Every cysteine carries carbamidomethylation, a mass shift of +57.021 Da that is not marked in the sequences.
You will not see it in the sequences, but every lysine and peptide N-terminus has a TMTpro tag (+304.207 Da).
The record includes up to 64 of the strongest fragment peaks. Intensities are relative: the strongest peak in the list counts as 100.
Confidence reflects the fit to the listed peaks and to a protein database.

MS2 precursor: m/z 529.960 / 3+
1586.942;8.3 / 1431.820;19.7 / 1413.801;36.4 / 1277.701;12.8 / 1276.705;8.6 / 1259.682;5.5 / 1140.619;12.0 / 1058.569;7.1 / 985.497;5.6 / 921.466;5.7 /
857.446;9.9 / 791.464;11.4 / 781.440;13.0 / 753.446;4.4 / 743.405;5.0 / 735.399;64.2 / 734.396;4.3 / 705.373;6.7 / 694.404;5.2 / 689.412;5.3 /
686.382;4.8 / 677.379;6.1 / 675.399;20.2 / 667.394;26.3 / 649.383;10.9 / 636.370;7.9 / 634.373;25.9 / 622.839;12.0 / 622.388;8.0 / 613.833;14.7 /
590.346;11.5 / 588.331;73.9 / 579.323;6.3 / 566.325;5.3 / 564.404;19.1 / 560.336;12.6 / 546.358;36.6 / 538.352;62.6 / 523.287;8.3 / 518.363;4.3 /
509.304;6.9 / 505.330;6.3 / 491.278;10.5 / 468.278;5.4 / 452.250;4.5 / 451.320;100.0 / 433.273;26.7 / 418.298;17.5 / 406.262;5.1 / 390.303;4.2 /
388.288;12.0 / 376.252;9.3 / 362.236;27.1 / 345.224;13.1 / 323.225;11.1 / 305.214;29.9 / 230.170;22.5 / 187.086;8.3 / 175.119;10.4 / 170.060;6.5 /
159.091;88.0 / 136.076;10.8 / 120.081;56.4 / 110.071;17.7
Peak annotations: {"451.320": "y(1) +K", "538.352": "y(2) +S", "667.394": "y(3) +E", "362.236": "b(1) +G", "588.331": "b(3) +PE", "735.399": "b(4) +F", "649.383": "y(3)-18", "560.336": "a(3)", "120.081": "immonium F", "159.091": "immonium W", "305.214": "tag ion"}
Peptide call: GPEFWESK
Probability: 0.99
Modified residues: only the fixed ones
Cleavages seen: 6 of 7
Organism: Mus musculus

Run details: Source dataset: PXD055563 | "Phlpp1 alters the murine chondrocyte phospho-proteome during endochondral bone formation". Source organism: Mus musculus. Conditions of this sample: material: chondrocytes; extract: total protein (unenriched); fraction: 05. Protease used: trypsin. Instrument = Orbitrap Fusion Lumos.